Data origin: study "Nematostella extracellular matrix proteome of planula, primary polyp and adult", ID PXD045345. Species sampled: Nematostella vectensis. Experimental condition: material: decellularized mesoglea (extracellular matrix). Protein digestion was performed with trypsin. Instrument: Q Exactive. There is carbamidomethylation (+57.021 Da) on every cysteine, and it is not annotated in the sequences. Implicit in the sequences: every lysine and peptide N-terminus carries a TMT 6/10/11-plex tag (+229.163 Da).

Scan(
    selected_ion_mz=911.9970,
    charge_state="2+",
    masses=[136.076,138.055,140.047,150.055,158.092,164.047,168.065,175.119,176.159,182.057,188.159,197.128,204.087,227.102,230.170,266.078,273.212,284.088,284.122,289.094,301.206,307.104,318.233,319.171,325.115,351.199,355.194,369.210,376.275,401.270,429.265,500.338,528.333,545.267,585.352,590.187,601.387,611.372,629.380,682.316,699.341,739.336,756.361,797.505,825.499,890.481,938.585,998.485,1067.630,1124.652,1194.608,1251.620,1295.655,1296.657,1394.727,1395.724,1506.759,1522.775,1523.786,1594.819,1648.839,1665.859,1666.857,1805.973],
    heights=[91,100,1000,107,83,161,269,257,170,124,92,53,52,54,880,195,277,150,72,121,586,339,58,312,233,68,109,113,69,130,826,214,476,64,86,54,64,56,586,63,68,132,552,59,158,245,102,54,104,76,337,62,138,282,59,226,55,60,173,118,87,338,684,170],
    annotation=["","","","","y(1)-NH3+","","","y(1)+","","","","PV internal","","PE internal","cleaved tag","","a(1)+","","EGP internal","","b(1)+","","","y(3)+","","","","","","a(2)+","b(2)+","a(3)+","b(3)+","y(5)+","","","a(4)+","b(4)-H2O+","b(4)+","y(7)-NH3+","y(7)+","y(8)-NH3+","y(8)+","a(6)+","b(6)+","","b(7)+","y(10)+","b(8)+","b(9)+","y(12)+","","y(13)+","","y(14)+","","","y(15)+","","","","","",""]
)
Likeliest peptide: AQVTPVLEGPGPEGSR - 0.99
Theoretical neutral mass: 1821.9788 Da
Error: +0.4 ppm
Share of listed intensity explained: 53%
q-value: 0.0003
Protein: Coronin (NEMVEDRAFT_v1g157985, A7RFP3)
Location: 672-687
Protein's organism: Nematostella vectensis
Stretches of unproven order: P5-V6, P10-G11, P12-E13, G14-S15